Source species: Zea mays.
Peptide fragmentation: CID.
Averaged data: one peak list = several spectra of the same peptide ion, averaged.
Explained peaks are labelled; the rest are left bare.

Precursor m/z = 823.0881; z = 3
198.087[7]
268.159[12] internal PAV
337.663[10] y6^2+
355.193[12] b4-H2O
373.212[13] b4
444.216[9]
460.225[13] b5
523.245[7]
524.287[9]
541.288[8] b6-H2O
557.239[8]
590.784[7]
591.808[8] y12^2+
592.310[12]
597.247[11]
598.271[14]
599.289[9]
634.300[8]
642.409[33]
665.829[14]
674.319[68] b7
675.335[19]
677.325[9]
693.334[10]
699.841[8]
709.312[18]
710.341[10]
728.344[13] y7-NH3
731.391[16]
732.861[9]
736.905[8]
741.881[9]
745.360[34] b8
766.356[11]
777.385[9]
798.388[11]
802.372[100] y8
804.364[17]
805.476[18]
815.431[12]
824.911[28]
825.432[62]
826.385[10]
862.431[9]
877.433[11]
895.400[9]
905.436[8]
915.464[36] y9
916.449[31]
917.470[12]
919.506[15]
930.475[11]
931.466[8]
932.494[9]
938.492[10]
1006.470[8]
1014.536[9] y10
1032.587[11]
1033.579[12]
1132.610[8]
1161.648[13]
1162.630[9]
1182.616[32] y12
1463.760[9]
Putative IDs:
* SVSVSVDAPAAATEPAVLGAPSSMPR | 90%
Calculated monoisotopic mass: 2466.2424 Da